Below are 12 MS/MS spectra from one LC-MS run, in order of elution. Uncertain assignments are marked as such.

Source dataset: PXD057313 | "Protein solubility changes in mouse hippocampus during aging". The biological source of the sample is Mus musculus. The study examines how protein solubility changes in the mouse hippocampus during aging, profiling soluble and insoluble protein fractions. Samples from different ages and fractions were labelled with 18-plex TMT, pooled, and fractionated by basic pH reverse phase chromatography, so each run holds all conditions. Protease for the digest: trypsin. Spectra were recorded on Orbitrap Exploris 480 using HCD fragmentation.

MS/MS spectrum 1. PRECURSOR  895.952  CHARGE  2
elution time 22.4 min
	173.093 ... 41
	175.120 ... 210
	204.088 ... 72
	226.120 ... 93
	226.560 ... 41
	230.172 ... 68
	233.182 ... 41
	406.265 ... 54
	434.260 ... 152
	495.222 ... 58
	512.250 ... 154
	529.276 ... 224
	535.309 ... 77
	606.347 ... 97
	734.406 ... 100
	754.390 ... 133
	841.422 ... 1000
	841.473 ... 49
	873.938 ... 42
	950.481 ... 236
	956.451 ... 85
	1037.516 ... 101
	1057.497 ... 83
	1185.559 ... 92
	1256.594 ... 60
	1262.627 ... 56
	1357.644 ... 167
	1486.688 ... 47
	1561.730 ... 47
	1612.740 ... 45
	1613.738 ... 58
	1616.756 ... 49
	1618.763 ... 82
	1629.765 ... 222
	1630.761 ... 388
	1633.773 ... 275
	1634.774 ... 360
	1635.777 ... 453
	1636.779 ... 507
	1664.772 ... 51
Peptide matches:
* (tmtpro)-ETAQTDSPQPQER (99%)
Order taken from the database: P8-Q9, P10-E12
Peak assignments:
	173.093 ... 41 <int. TA>
	175.120 ... 210 <y1>
	204.088 ... 72 <?>
	226.120 ... 93 <int. PQ>
	226.560 ... 41 <?>
	230.172 ... 68 <?>
	233.182 ... 41 <?>
	406.265 ... 54 <a1>
	434.260 ... 152 <b1>
	495.222 ... 58 <?>
	512.250 ... 154 <y4-NH3>
	529.276 ... 224 <y4>
	535.309 ... 77 <b2>
	606.347 ... 97 <b3>
	734.406 ... 100 <b4>
	754.390 ... 133 <y6>
	841.422 ... 1000 <y7>
	841.473 ... 49 <?>
	873.938 ... 42 <?>
	950.481 ... 236 <b6>
	956.451 ... 85 <y8>
	1037.516 ... 101 <b7>
	1057.497 ... 83 <y9>
	1185.559 ... 92 <y10>
	1256.594 ... 60 <y11>
	1262.627 ... 56 <b9>
	1357.644 ... 167 <y12>
	1486.688 ... 47 <?>
	1561.730 ... 47 <?>
	1612.740 ... 45 <?>
	1613.738 ... 58 <?>
	1616.756 ... 49 <?>
	1618.763 ... 82 <?>
	1629.765 ... 222 <?>
	1630.761 ... 388 <?>
	1633.773 ... 275 <?>
	1634.774 ... 360 <?>
	1635.777 ... 453 <?>
	1636.779 ... 507 <?>
	1664.772 ... 51 <?>

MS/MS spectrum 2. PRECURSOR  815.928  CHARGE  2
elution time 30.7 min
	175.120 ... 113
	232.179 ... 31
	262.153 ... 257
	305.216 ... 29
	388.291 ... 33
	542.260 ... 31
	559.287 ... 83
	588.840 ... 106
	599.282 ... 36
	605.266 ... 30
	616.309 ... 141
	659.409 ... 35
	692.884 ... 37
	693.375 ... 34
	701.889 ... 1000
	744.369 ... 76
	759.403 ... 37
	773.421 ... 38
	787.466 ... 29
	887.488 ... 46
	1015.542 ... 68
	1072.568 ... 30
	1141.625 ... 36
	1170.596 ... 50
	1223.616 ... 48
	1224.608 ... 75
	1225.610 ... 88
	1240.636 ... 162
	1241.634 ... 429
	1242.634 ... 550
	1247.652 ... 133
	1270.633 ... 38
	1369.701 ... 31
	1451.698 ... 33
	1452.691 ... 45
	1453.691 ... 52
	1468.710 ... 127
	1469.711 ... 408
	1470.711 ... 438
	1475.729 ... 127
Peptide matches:
* (ac)-ADPEK(tmtpro)QGPAESR (99%)
Order taken from the database: P3-E4, P8-E10
Peak assignments:
	175.120 ... 113 <y1>
	232.179 ... 31 <?>
	262.153 ... 257 <y2>
	305.216 ... 29 <cleaved tag>
	388.291 ... 33 <?>
	542.260 ... 31 <y5-NH3>
	559.287 ... 83 <y5>
	588.840 ... 106 <y8++>
	599.282 ... 36 <y6-NH3>
	605.266 ... 30 <?>
	616.309 ... 141 <y6>
	659.409 ... 35 <int. PEK(tmtpro)>
	692.884 ... 37 <y10-H2O++>
	693.375 ... 34 <y10-NH3++>
	701.889 ... 1000 <y10++>
	744.369 ... 76 <y7>
	759.403 ... 37 <y11++>
	773.421 ... 38 <?>
	787.466 ... 29 <int. PEK(tmtpro)Q>
	887.488 ... 46 <b5>
	1015.542 ... 68 <b6>
	1072.568 ... 30 <b7>
	1141.625 ... 36 <?>
	1170.596 ... 50 <?>
	1223.616 ... 48 <?>
	1224.608 ... 75 <?>
	1225.610 ... 88 <?>
	1240.636 ... 162 <?>
	1241.634 ... 429 <?>
	1242.634 ... 550 <?>
	1247.652 ... 133 <?>
	1270.633 ... 38 <?>
	1369.701 ... 31 <b10>
	1451.698 ... 33 <?>
	1452.691 ... 45 <?>
	1453.691 ... 52 <?>
	1468.710 ... 127 <?>
	1469.711 ... 408 <?>
	1470.711 ... 438 <?>
	1475.729 ... 127 <?>

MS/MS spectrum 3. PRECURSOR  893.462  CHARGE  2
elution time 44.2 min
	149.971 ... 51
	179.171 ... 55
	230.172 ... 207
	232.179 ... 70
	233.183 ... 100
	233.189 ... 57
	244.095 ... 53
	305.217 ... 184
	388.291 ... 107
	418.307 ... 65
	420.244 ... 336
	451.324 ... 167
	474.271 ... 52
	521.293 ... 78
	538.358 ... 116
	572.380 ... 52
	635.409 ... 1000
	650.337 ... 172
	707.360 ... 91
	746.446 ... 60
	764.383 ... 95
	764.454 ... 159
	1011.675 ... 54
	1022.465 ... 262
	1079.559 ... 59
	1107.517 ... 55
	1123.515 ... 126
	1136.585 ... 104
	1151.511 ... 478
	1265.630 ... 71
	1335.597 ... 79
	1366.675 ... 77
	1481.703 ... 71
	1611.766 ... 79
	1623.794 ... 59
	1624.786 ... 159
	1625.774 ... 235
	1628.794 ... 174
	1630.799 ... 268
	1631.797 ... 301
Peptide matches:
* (tmtpro)-DTEGGEEEPSK(tmtpro) (99%)
Order taken from the database: none
Peak assignments:
	149.971 ... 51 <?>
	179.171 ... 55 <?>
	230.172 ... 207 <?>
	232.179 ... 70 <?>
	233.183 ... 100 <?>
	233.189 ... 57 <?>
	244.095 ... 53 <int. EGG>
	305.217 ... 184 <cleaved tag>
	388.291 ... 107 <?>
	418.307 ... 65 <?>
	420.244 ... 336 <b1>
	451.324 ... 167 <y1>
	474.271 ... 52 <?>
	521.293 ... 78 <b2>
	538.358 ... 116 <y2>
	572.380 ... 52 <?>
	635.409 ... 1000 <y3>
	650.337 ... 172 <b3>
	707.360 ... 91 <b4>
	746.446 ... 60 <y4-H2O>
	764.383 ... 95 <b5>
	764.454 ... 159 <y4>
	1011.675 ... 54 <?>
	1022.465 ... 262 <b7>
	1079.559 ... 59 <y7>
	1107.517 ... 55 <?>
	1123.515 ... 126 <a8>
	1136.585 ... 104 <y8>
	1151.511 ... 478 <b8>
	1265.630 ... 71 <y9>
	1335.597 ... 79 <b10>
	1366.675 ... 77 <y10>
	1481.703 ... 71 <?>
	1611.766 ... 79 <?>
	1623.794 ... 59 <?>
	1624.786 ... 159 <?>
	1625.774 ... 235 <?>
	1628.794 ... 174 <?>
	1630.799 ... 268 <?>
	1631.797 ... 301 <?>

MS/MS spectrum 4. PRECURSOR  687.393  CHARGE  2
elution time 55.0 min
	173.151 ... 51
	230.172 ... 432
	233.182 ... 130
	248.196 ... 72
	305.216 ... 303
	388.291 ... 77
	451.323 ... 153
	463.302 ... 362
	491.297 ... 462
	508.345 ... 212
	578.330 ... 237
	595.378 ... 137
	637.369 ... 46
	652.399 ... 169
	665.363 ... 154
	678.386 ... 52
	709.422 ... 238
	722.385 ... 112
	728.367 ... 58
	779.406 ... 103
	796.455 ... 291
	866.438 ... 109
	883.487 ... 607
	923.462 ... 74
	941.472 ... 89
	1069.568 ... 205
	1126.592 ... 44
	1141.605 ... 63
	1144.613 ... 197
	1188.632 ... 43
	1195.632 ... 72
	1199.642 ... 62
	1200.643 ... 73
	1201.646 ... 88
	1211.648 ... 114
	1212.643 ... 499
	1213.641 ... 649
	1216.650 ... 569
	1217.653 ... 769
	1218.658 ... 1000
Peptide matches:
* (tmtpro)-WSSGGSGK(tmtpro) (99%)
Order taken from the database: none
Peak assignments:
	173.151 ... 51 <?>
	230.172 ... 432 <?>
	233.182 ... 130 <?>
	248.196 ... 72 <?>
	305.216 ... 303 <cleaved tag>
	388.291 ... 77 <?>
	451.323 ... 153 <y1>
	463.302 ... 362 <a1>
	491.297 ... 462 <b1>
	508.345 ... 212 <y2>
	578.330 ... 237 <b2>
	595.378 ... 137 <y3>
	637.369 ... 46 <a3>
	652.399 ... 169 <y4>
	665.363 ... 154 <b3>
	678.386 ... 52 <parent-H2O++>
	709.422 ... 238 <y5>
	722.385 ... 112 <b4>
	728.367 ... 58 <?>
	779.406 ... 103 <b5>
	796.455 ... 291 <y6>
	866.438 ... 109 <b6>
	883.487 ... 607 <y7>
	923.462 ... 74 <b7>
	941.472 ... 89 <?>
	1069.568 ... 205 <?>
	1126.592 ... 44 <?>
	1141.605 ... 63 <?>
	1144.613 ... 197 <?>
	1188.632 ... 43 <?>
	1195.632 ... 72 <?>
	1199.642 ... 62 <?>
	1200.643 ... 73 <?>
	1201.646 ... 88 <?>
	1211.648 ... 114 <?>
	1212.643 ... 499 <?>
	1213.641 ... 649 <?>
	1216.650 ... 569 <?>
	1217.653 ... 769 <?>
	1218.658 ... 1000 <?>

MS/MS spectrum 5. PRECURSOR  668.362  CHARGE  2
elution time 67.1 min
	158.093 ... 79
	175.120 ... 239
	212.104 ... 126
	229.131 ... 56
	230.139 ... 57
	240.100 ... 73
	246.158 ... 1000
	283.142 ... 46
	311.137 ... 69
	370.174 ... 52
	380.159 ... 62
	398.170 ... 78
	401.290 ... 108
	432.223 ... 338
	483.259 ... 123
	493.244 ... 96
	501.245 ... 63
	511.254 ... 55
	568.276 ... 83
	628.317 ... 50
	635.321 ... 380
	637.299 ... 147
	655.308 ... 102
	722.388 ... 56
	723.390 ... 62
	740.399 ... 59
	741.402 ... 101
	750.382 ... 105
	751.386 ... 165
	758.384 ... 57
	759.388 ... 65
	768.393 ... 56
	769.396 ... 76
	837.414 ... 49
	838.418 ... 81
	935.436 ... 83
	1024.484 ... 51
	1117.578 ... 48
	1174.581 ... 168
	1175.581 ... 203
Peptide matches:
* (tmtpro)-EEQEDLLR (90%)
Order taken from the database: E1-D5
Peak assignments:
	158.093 ... 79 <y1-NH3>
	175.120 ... 239 <y1>
	212.104 ... 126 <?>
	229.131 ... 56 <?>
	230.139 ... 57 <?>
	240.100 ... 73 <?>
	246.158 ... 1000 <?>
	283.142 ... 46 <?>
	311.137 ... 69 <?>
	370.174 ... 52 <?>
	380.159 ... 62 <?>
	398.170 ... 78 <?>
	401.290 ... 108 <y3>
	432.223 ... 338 <?>
	483.259 ... 123 <?>
	493.244 ... 96 <?>
	501.245 ... 63 <?>
	511.254 ... 55 <?>
	568.276 ... 83 <?>
	628.317 ... 50 <?>
	635.321 ... 380 <?>
	637.299 ... 147 <?>
	655.308 ... 102 <?>
	722.388 ... 56 <?>
	723.390 ... 62 <?>
	740.399 ... 59 <?>
	741.402 ... 101 <?>
	750.382 ... 105 <?>
	751.386 ... 165 <?>
	758.384 ... 57 <?>
	759.388 ... 65 <?>
	768.393 ... 56 <?>
	769.396 ... 76 <?>
	837.414 ... 49 <?>
	838.418 ... 81 <?>
	935.436 ... 83 <b5>
	1024.484 ... 51 <?>
	1117.578 ... 48 <?>
	1174.581 ... 168 <?>
	1175.581 ... 203 <?>

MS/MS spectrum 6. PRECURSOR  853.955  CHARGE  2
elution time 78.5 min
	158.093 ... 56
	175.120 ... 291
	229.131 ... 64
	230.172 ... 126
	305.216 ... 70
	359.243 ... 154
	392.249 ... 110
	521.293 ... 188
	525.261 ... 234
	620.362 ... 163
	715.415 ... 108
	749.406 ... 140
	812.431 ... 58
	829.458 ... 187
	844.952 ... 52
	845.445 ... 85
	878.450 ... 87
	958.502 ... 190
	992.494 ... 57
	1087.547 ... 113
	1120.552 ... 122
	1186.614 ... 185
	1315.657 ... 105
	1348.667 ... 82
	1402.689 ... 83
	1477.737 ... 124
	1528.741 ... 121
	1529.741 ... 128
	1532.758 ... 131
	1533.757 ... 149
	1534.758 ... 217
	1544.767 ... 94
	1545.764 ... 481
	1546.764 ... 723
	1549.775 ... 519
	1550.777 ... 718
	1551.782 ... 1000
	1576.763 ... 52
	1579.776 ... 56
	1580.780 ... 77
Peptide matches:
* (tmtpro)-SEVEENGAVEIAR (99%)
Order taken from the database: G7-A8, V9-E10, I11-A12
Peak assignments:
	158.093 ... 56 <y1-NH3>
	175.120 ... 291 <y1>
	229.131 ... 64 <y2-NH3>
	230.172 ... 126 <?>
	305.216 ... 70 <cleaved tag>
	359.243 ... 154 <y3>
	392.249 ... 110 <b1>
	521.293 ... 188 <b2>
	525.261 ... 234 <?>
	620.362 ... 163 <b3>
	715.415 ... 108 <y7>
	749.406 ... 140 <b4>
	812.431 ... 58 <y8-NH3>
	829.458 ... 187 <y8>
	844.952 ... 52 <parent-H2O++>
	845.445 ... 85 <parent-NH3++>
	878.450 ... 87 <b5>
	958.502 ... 190 <y9>
	992.494 ... 57 <b6>
	1087.547 ... 113 <y10>
	1120.552 ... 122 <b8>
	1186.614 ... 185 <y11>
	1315.657 ... 105 <y12>
	1348.667 ... 82 <b10>
	1402.689 ... 83 <?>
	1477.737 ... 124 <?>
	1528.741 ... 121 <?>
	1529.741 ... 128 <?>
	1532.758 ... 131 <?>
	1533.757 ... 149 <?>
	1534.758 ... 217 <?>
	1544.767 ... 94 <?>
	1545.764 ... 481 <?>
	1546.764 ... 723 <?>
	1549.775 ... 519 <?>
	1550.777 ... 718 <?>
	1551.782 ... 1000 <?>
	1576.763 ... 52 <?>
	1579.776 ... 56 <?>
	1580.780 ... 77 <?>

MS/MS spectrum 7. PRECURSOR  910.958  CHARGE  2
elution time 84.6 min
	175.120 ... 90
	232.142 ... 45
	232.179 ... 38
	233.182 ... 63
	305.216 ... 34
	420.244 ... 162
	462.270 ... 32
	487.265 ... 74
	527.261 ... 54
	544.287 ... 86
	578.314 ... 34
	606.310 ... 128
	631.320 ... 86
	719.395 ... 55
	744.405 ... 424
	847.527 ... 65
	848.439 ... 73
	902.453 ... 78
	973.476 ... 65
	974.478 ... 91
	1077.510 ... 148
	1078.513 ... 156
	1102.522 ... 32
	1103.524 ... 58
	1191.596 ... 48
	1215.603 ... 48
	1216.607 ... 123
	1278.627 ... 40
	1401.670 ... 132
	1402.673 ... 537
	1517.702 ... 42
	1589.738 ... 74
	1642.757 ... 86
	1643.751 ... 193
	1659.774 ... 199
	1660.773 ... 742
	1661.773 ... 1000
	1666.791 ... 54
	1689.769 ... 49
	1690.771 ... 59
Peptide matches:
* (tmtpro)-DGELENDISGPSAGR (99%)
Order taken from the database: G2-E3, N6-D7, P11-A13
Peak assignments:
	175.120 ... 90 <y1>
	232.142 ... 45 <y2>
	232.179 ... 38 <?>
	233.182 ... 63 <?>
	305.216 ... 34 <cleaved tag>
	420.244 ... 162 <b1>
	462.270 ... 32 <?>
	487.265 ... 74 <y5>
	527.261 ... 54 <y6-NH3>
	544.287 ... 86 <y6>
	578.314 ... 34 <a3>
	606.310 ... 128 <b3>
	631.320 ... 86 <y7>
	719.395 ... 55 <b4>
	744.405 ... 424 <y8>
	847.527 ... 65 <?>
	848.439 ... 73 <b5>
	902.453 ... 78 <?>
	973.476 ... 65 <y10>
	974.478 ... 91 <?>
	1077.510 ... 148 <b7>
	1078.513 ... 156 <b7 iso1>
	1102.522 ... 32 <y11>
	1103.524 ... 58 <?>
	1191.596 ... 48 <?>
	1215.603 ... 48 <y12>
	1216.607 ... 123 <?>
	1278.627 ... 40 <?>
	1401.670 ... 132 <y14>
	1402.673 ... 537 <?>
	1517.702 ... 42 <?>
	1589.738 ... 74 <?>
	1642.757 ... 86 <?>
	1643.751 ... 193 <?>
	1659.774 ... 199 <?>
	1660.773 ... 742 <?>
	1661.773 ... 1000 <?>
	1666.791 ... 54 <?>
	1689.769 ... 49 <?>
	1690.771 ... 59 <?>

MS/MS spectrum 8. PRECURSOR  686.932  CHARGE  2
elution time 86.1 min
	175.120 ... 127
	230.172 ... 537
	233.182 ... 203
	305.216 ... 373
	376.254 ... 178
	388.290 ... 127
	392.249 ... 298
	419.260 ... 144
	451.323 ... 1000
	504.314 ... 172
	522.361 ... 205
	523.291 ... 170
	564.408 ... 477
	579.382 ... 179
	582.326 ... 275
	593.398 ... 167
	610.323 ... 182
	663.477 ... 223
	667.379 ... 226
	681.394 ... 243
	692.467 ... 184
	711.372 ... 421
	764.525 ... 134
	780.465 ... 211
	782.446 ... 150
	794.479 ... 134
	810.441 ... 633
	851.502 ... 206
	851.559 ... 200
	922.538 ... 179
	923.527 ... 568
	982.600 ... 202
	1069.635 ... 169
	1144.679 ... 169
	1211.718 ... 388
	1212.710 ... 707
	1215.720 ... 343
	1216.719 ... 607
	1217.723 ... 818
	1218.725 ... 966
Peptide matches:
* (tmtpro)-AQYLAAK(tmtpro) (99%)
Order taken from the database: none
Peak assignments:
	175.120 ... 127 <?>
	230.172 ... 537 <?>
	233.182 ... 203 <?>
	305.216 ... 373 <cleaved tag>
	376.254 ... 178 <b1>
	388.290 ... 127 <?>
	392.249 ... 298 <?>
	419.260 ... 144 <?>
	451.323 ... 1000 <y1>
	504.314 ... 172 <b2>
	522.361 ... 205 <y2>
	523.291 ... 170 <?>
	564.408 ... 477 <?>
	579.382 ... 179 <?>
	582.326 ... 275 <?>
	593.398 ... 167 <y3>
	610.323 ... 182 <?>
	663.477 ... 223 <?>
	667.379 ... 226 <b3>
	681.394 ... 243 <?>
	692.467 ... 184 <?>
	711.372 ... 421 <?>
	764.525 ... 134 <?>
	780.465 ... 211 <b4>
	782.446 ... 150 <?>
	794.479 ... 134 <?>
	810.441 ... 633 <?>
	851.502 ... 206 <b5>
	851.559 ... 200 <?>
	922.538 ... 179 <b6>
	923.527 ... 568 <?>
	982.600 ... 202 <?>
	1069.635 ... 169 <?>
	1144.679 ... 169 <?>
	1211.718 ... 388 <?>
	1212.710 ... 707 <?>
	1215.720 ... 343 <?>
	1216.719 ... 607 <?>
	1217.723 ... 818 <?>
	1218.725 ... 966 <?>

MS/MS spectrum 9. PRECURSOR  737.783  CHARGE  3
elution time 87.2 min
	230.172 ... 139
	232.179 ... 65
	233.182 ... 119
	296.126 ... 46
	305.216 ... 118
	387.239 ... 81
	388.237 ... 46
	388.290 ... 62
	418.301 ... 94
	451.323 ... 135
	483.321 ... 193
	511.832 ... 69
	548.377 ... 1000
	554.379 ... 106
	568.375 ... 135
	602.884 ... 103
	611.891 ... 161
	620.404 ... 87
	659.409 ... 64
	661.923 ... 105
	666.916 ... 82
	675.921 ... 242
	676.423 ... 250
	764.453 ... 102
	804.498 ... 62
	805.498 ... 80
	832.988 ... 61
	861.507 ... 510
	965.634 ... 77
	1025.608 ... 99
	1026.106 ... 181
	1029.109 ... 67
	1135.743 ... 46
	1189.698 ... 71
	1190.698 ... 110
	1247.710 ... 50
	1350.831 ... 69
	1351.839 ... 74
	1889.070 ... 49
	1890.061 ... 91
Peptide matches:
* (tmtpro)-LK(tmtpro)DGLSQPSEPK(tmtpro) (99%)
Order taken from the database: K2-D3, S9-E10
Peak assignments:
	230.172 ... 139 <?>
	232.179 ... 65 <?>
	233.182 ... 119 <?>
	296.126 ... 46 <?>
	305.216 ... 118 <cleaved tag>
	387.239 ... 81 <?>
	388.237 ... 46 <?>
	388.290 ... 62 <?>
	418.301 ... 94 <b1>
	451.323 ... 135 <y1>
	483.321 ... 193 <b3++>
	511.832 ... 69 <b4++>
	548.377 ... 1000 <y2>
	554.379 ... 106 <?>
	568.375 ... 135 <b5++>
	602.884 ... 103 <b6-H2O++>
	611.891 ... 161 <b6++>
	620.404 ... 87 <?>
	659.409 ... 64 <y3-H2O>
	661.923 ... 105 <?>
	666.916 ... 82 <b7-H2O++>
	675.921 ... 242 <b7++>
	676.423 ... 250 <b7++ iso1>
	764.453 ... 102 <y4>
	804.498 ... 62 <?>
	805.498 ... 80 <?>
	832.988 ... 61 <?>
	861.507 ... 510 <y5>
	965.634 ... 77 <b3>
	1025.608 ... 99 <?>
	1026.106 ... 181 <?>
	1029.109 ... 67 <?>
	1135.743 ... 46 <b5>
	1189.698 ... 71 <?>
	1190.698 ... 110 <?>
	1247.710 ... 50 <?>
	1350.831 ... 69 <b7>
	1351.839 ... 74 <b7 iso1>
	1889.070 ... 49 <?>
	1890.061 ... 91 <?>

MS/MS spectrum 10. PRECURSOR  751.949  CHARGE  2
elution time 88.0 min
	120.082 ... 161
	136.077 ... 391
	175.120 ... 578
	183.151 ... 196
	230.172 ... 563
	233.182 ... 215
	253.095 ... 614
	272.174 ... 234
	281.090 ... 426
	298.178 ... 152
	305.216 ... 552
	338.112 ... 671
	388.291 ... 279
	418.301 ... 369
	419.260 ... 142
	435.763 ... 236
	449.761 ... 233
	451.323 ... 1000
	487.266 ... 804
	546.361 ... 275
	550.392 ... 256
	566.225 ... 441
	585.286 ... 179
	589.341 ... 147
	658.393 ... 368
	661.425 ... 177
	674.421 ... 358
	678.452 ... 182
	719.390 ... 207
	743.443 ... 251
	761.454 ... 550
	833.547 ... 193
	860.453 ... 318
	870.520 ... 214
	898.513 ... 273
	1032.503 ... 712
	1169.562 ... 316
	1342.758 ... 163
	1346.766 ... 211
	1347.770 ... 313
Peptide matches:
* (tmtpro)-TNFNSLAK(tmtpro) (60%)
* (tmtpro)-PRNASDGLLVR picked at isotope +1 (5%)
Peak assignments, assuming the first:
	120.082 ... 161 <F immonium>
	136.077 ... 391 <?>
	175.120 ... 578 <?>
	183.151 ... 196 <?>
	230.172 ... 563 <?>
	233.182 ... 215 <?>
	253.095 ... 614 <?>
	272.174 ... 234 <?>
	281.090 ... 426 <?>
	298.178 ... 152 <?>
	305.216 ... 552 <cleaved tag>
	338.112 ... 671 <?>
	388.291 ... 279 <?>
	418.301 ... 369 <?>
	419.260 ... 142 <?>
	435.763 ... 236 <?>
	449.761 ... 233 <?>
	451.323 ... 1000 <y1>
	487.266 ... 804 <?>
	546.361 ... 275 <?>
	550.392 ... 256 <?>
	566.225 ... 441 <?>
	585.286 ... 179 <?>
	589.341 ... 147 <?>
	658.393 ... 368 <?>
	661.425 ... 177 <?>
	674.421 ... 358 <?>
	678.452 ... 182 <?>
	719.390 ... 207 <?>
	743.443 ... 251 <parent-NH3++>
	761.454 ... 550 <?>
	833.547 ... 193 <?>
	860.453 ... 318 <?>
	870.520 ... 214 <?>
	898.513 ... 273 <?>
	1032.503 ... 712 <?>
	1169.562 ... 316 <?>
	1342.758 ... 163 <?>
	1346.766 ... 211 <?>
	1347.770 ... 313 <?>

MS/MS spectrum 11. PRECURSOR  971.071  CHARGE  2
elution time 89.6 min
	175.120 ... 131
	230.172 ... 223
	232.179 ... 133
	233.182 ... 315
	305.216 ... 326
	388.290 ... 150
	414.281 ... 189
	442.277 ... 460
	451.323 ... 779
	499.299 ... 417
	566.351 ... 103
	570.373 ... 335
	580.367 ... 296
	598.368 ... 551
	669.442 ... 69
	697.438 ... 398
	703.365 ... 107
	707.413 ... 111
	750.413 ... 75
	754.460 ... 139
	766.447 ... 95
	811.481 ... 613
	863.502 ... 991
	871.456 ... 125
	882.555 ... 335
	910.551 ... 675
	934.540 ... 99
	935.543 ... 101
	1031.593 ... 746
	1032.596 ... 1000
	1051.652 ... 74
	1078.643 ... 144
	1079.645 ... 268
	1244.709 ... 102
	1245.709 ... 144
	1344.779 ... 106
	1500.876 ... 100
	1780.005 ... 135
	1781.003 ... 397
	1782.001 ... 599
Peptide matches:
* (tmtpro)-HGVVGGVPAPWEK(tmtpro) (99%)
Order taken from the database: none
Peak assignments:
	175.120 ... 131 <?>
	230.172 ... 223 <?>
	232.179 ... 133 <?>
	233.182 ... 315 <?>
	305.216 ... 326 <cleaved tag>
	388.290 ... 150 <?>
	414.281 ... 189 <a1>
	442.277 ... 460 <b1>
	451.323 ... 779 <y1>
	499.299 ... 417 <b2>
	566.351 ... 103 <?>
	570.373 ... 335 <a3>
	580.367 ... 296 <y2>
	598.368 ... 551 <b3>
	669.442 ... 69 <a4>
	697.438 ... 398 <b4>
	703.365 ... 107 <?>
	707.413 ... 111 <?>
	750.413 ... 75 <?>
	754.460 ... 139 <b5>
	766.447 ... 95 <y3>
	811.481 ... 613 <b6>
	863.502 ... 991 <y4>
	871.456 ... 125 <?>
	882.555 ... 335 <a7>
	910.551 ... 675 <b7>
	934.540 ... 99 <y5>
	935.543 ... 101 <y5 iso1>
	1031.593 ... 746 <y6>
	1032.596 ... 1000 <?>
	1051.652 ... 74 <?>
	1078.643 ... 144 <b9>
	1079.645 ... 268 <?>
	1244.709 ... 102 <y9>
	1245.709 ... 144 <y9 iso1>
	1344.779 ... 106 <?>
	1500.876 ... 100 <?>
	1780.005 ... 135 <?>
	1781.003 ... 397 <?>
	1782.001 ... 599 <?>

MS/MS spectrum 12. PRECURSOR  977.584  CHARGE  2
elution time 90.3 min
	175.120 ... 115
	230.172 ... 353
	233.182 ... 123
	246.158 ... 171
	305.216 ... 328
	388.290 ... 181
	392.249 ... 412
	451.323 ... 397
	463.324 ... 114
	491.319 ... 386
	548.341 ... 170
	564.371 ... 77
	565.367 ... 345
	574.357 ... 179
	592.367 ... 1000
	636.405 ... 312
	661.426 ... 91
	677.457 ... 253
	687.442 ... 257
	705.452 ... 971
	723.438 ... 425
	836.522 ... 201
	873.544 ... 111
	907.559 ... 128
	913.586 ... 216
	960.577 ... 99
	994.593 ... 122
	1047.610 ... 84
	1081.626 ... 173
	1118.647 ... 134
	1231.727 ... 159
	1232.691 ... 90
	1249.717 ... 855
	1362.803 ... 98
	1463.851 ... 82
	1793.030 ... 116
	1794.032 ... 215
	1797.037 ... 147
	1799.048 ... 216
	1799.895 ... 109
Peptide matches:
* (tmtpro)-SVTLPASSALSANK(tmtpro) (99%)
Order taken from the database: P5-A6
Peak assignments:
	175.120 ... 115 <?>
	230.172 ... 353 <?>
	233.182 ... 123 <?>
	246.158 ... 171 <?>
	305.216 ... 328 <cleaved tag>
	388.290 ... 181 <?>
	392.249 ... 412 <b1>
	451.323 ... 397 <y1>
	463.324 ... 114 <a2>
	491.319 ... 386 <b2>
	548.341 ... 170 <y2-NH3>
	564.371 ... 77 <a3>
	565.367 ... 345 <y2>
	574.357 ... 179 <b3-H2O>
	592.367 ... 1000 <b3>
	636.405 ... 312 <y3>
	661.426 ... 91 <?>
	677.457 ... 253 <a4>
	687.442 ... 257 <b4-H2O>
	705.452 ... 971 <b4>
	723.438 ... 425 <y4>
	836.522 ... 201 <y5>
	873.544 ... 111 <b6>
	907.559 ... 128 <y6>
	913.586 ... 216 <?>
	960.577 ... 99 <b7>
	994.593 ... 122 <y7>
	1047.610 ... 84 <b8>
	1081.626 ... 173 <y8>
	1118.647 ... 134 <b9>
	1231.727 ... 159 <b10>
	1232.691 ... 90 <y10-NH3>
	1249.717 ... 855 <y10>
	1362.803 ... 98 <y11>
	1463.851 ... 82 <y12>
	1793.030 ... 116 <?>
	1794.032 ... 215 <?>
	1797.037 ... 147 <?>
	1799.048 ... 216 <?>
	1799.895 ... 109 <?>